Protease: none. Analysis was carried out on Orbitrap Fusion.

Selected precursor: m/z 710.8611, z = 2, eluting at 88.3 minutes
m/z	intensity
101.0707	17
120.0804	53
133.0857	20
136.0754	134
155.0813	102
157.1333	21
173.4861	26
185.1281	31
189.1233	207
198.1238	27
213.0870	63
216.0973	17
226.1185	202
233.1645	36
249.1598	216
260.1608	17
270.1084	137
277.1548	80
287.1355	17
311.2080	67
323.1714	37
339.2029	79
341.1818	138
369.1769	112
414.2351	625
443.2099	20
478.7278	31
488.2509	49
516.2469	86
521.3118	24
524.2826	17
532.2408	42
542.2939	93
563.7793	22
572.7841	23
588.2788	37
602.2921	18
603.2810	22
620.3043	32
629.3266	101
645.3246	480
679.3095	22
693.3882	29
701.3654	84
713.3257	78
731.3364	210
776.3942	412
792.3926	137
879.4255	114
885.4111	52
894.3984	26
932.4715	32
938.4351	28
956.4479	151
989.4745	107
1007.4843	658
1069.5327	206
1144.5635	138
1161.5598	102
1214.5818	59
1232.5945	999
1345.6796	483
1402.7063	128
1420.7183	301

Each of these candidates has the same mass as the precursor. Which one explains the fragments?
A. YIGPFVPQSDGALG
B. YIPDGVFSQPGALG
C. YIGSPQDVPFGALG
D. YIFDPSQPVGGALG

The answer is B.

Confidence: very high, 99%
Annotation:
101.0707 Imm-Q
120.0804 Imm-F
136.0754 Imm-Y
155.0813 int PG
157.1333 int AL-CO
185.1281 int AL
189.1233 y2
198.1238 int QP-CO
213.0870 int PD
216.0973 int SQ
226.1185 int QP
249.1598 a2
260.1608 y3
270.1084 int PDG
277.1548 b2
339.2029 int PGAL
369.1769 int PDGV
414.2351 y5
516.2469 int PDGVF
542.2939 y6
603.2810 int PDGVFS
629.3266 y7
645.3246 b6
776.3942 y8
792.3926 b7
879.4255 b8
989.4745 b9-H2O
1007.4843 b9
1144.5635 y12
1161.5598 b11
1214.5818 b12-H2O
1232.5945 b12
1345.6796 b13
1420.7183 precursor